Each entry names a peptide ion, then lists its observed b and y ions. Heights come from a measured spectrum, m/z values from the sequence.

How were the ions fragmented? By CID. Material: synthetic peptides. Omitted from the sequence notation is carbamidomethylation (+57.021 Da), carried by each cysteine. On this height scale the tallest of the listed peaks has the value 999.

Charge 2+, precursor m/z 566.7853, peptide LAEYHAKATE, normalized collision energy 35
185.128 ... 186 [b2+], 249.108 ... 244 [y2+], 307.650 ... 23 [b5++], 314.171 ... 221 [b3+], 320.145 ... 46 [y3+], 328.672 ... 58 [y6++], 407.216 ... 70 [b7++], 410.203 ... 232 [y7++],
442.735 ... 93 [b8++], 448.240 ... 349 [y4+], 474.725 ... 685 [y8++], 477.234 ... 139 [b4+], 493.259 ... 999 [b9++], 510.243 ... 732 [y9++], 519.277 ... 569 [y5+], 614.293 ... 430 [b5+],
656.336 ... 709 [y6+], 685.330 ... 325 [b6+], 813.425 ... 360 [b7+], 819.400 ... 593 [y7+], 884.462 ... 314 [b8+], 948.442 ... 314 [y8+], 985.510 ... 197 [b9+], 1019.479 ... 35 [y9+]

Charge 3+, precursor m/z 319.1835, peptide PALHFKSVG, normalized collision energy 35
169.097 ... 100 [b2+], 210.124 ... 666 [b4++], 269.155 ... 233 [y5++], 282.181 ... 33 [b3+], 283.658 ... 67 [b5++], 337.685 ... 300 [y6++], 347.705 ... 133 [b6++], 390.235 ... 166 [y4+],
391.221 ... 233 [b7++], 394.227 ... 233 [y7++], 419.240 ... 200 [b4+], 429.745 ... 999 [y8++], 440.756 ... 433 [b8++], 537.303 ... 400 [y5+], 566.309 ... 33 [b5+]

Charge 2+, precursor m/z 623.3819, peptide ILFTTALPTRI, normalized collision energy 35
227.175 ... 70 [b2+], 374.244 ... 40 [b3+], 389.251 ... 10 [y3+], 475.292 ... 50 [b4+], 486.303 ... 999 [y4+], 510.298 ... 110 [y9++], 557.835 ... 529 [b10++], 566.840 ... 40 [y10++],
576.339 ... 90 [b5+], 599.388 ... 410 [y5+], 647.376 ... 220 [b6+], 670.425 ... 320 [y6+], 760.460 ... 450 [b7+], 771.472 ... 150 [y7+], 872.520 ... 150 [y8+], 958.561 ... 30 [b9+],
1019.588 ... 240 [y9+], 1114.662 ... 10 [b10+]

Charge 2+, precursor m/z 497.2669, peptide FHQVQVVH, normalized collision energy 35
156.077 ... 220 [y1+], 241.640 ... 20 [y4++], 255.145 ... 90 [y2+], 256.634 ... 100 [b4++], 285.135 ... 999 [b2+], 354.214 ... 70 [y3+], 355.203 ... 10 [y6++], 370.198 ... 20 [b6++],
413.193 ... 240 [b3+], 419.732 ... 10 [b7++], 423.733 ... 440 [y7++], 482.272 ... 100 [y4+], 512.262 ... 70 [b4+], 581.341 ... 270 [y5+], 640.320 ... 70 [b5+], 709.399 ... 759 [y6+],
739.389 ... 130 [b6+], 838.457 ... 440 [b7+]

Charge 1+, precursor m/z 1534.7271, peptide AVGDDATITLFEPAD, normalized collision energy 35
458.188 ... 11 [b5+], 529.225 ... 34 [b6+], 691.330 ... 11 [y6+], 743.357 ... 69 [b8+], 792.377 ... 149 [y7+], 844.405 ... 103 [b9+], 905.461 ... 23 [y8+], 957.489 ... 138 [b10+],
1006.509 ... 34 [y9+], 1077.546 ... 46 [y10+], 1104.557 ... 230 [b11+], 1233.600 ... 999 [b12+], 1330.652 ... 34 [b13+], 1364.622 ... 34 [y13+], 1401.690 ... 161 [b14+]

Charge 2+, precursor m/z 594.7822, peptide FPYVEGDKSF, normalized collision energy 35
245.128 ... 140 [b2+], 253.118 ... 170 [y2+], 381.213 ... 80 [y3+], 408.192 ... 190 [b3+], 468.727 ... 20 [b8++], 472.722 ... 100 [y8++], 496.240 ... 30 [y4+], 507.260 ... 190 [b4+],
512.243 ... 320 [b9++], 521.248 ... 999 [y9++], 553.262 ... 320 [y5+], 636.303 ... 180 [b5+], 682.304 ... 490 [y6+], 693.324 ... 30 [b6+], 781.373 ... 420 [y7+], 808.351 ... 170 [b7+],
936.446 ... 450 [b8+], 944.436 ... 440 [y8+], 1023.478 ... 80 [b9+], 1041.489 ... 90 [y9+]